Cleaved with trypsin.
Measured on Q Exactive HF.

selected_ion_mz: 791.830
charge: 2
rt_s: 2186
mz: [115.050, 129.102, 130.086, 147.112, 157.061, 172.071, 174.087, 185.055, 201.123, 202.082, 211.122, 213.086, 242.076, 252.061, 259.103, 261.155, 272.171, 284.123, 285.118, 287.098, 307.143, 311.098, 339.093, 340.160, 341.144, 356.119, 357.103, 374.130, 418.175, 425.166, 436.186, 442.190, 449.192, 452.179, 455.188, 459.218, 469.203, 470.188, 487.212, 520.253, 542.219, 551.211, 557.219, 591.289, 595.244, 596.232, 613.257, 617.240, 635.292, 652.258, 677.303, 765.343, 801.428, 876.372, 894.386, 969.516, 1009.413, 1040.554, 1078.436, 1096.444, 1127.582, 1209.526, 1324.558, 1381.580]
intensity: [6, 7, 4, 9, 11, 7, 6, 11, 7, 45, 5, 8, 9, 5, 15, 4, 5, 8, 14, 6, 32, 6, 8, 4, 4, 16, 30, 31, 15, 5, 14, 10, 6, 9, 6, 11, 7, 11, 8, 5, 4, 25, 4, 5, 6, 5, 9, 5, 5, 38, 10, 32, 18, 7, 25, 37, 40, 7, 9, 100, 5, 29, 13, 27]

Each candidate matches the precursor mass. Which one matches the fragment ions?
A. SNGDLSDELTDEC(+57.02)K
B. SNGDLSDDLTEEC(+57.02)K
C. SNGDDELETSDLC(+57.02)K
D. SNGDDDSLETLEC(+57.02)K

Result: A, SNGDLSDELTDEC(+57.02)K.

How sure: 99%
Identified fragments: 1096.444 -> y9; 202.082 -> b2; 1009.413 -> y8; 652.258 -> y5; 307.143 -> y2; 765.343 -> y6; 374.130 -> b4; 357.103 -> b4-NH3; 1209.526 -> y10; 1381.580 -> y12; 551.211 -> y4; 894.386 -> y7; 356.119 -> b4-H2O; 259.103 -> b3; 418.175 -> y3-H2O; 436.186 -> y3; 1324.558 -> y11; 459.218 -> a5; 185.055 -> b2-NH3; 470.188 -> b5-NH3; 147.112 -> y1; 242.076 -> b3-NH3; 1078.436 -> y9-H2O; 487.212 -> b5; 129.102 -> y1-H2O; 201.123 -> int(LS); 876.372 -> y7-H2O; 172.071 -> int(NG); 469.203 -> b5-H2O; 287.098 -> int(NGD); 174.087 -> a2; 130.086 -> y1-NH3; 557.219 -> b6-NH3